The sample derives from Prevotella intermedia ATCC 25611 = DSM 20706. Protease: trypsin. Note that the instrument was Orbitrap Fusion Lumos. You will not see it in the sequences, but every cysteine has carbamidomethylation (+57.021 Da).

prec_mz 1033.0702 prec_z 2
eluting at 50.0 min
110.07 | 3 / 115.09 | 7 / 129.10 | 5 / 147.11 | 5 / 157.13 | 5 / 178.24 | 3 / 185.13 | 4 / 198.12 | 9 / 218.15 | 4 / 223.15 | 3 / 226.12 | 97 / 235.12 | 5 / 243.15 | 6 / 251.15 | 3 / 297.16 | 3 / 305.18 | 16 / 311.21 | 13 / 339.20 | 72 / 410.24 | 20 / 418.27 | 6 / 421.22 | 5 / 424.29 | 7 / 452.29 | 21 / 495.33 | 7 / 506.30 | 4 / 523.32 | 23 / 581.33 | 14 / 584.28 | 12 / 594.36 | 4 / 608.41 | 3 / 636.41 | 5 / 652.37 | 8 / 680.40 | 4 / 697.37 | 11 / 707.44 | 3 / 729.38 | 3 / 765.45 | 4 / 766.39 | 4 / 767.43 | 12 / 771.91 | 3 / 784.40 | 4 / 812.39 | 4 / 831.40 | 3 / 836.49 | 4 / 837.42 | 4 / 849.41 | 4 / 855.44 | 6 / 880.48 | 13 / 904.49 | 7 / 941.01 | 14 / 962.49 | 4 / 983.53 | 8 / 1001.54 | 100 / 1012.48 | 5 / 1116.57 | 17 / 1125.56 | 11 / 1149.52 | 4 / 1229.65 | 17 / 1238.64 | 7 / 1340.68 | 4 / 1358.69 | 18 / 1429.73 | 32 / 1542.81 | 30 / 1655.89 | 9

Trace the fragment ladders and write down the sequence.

Precursor: m/z 1033.0702; charge: 2+; neutral mass: 2064.126 Da.

y ladder, read from the C-terminal end, beginning with water plus a proton (19.018):
y1 147.11: +128.09 = K
y2 218.15: +71.04 = A
y3 305.18: +87.03 = S
y4 418.27: +113.09 = L/I
y5 581.33: +163.06 = Y
y6 680.40: +99.07 = V
y7 767.43: +87.03 = S
y8 904.49: +137.06 = H
y9 1001.54: +97.05 = P
y10 1116.57: +115.03 = D
y11 1229.65: +113.08 = L/I
y12 1358.69: +129.04 = E
y13 1429.73: +71.04 = A
y14 1542.81: +113.08 = L/I
y15 1655.89: +113.08 = L/I
MH+ - last y ion: 409.24 = unidentified residues

In the b series, reading runs from the N-terminus and begins at a proton (1.007):
b2 185.13: +184.12 = a gap that fits A + L/I (order open)
b4 410.24: +225.11 = a gap that fits P + Q (order open)
b5 523.32: +113.08 = L/I
b6 636.41: +113.09 = L/I
b7 707.44: +71.03 = A
b8 836.49: +129.05 = E

Together the steps give <184.12><225.11>LLAELDPHSVYLSAK, with each open stretch written as its mass. I and L are not distinguished.

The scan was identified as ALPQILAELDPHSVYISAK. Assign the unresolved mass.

AL weighs 184.121, for the gap of 184.12.
PQ weighs 225.111, for the gap of 225.11.
Peptide mass: 2064.126 Da (calculated).

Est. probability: 0.99
Fragment annotation:
ion	m/z
imm(H)	110.07
y1-H2O	129.10
y1	147.11
a2	157.13
b2	185.13
internal-PQ-CO	198.12
y2	218.15
internal-PQ	226.12
internal-PH	235.12
y3	305.18
internal-LPQ	339.20
b4	410.24
y4	418.27
internal-PHSV	421.22
internal-LPQI	452.29
a5	495.33
b5-NH3	506.30
b5	523.32
y5	581.33
internal-PHSVY	584.28
a6	608.41
b6	636.41
internal-PQILAE	652.37
y6	680.40
internal-PHSVYI	697.37
b7	707.44
y7	767.43
y14 2+	771.91
b8	836.49
y8	904.49
y17 2+	941.01
y9-H2O	983.53
y9	1001.54
y10	1116.57
y11	1229.65
y12-H2O	1340.68
y12	1358.69
y13	1429.73
y14	1542.81
y15	1655.89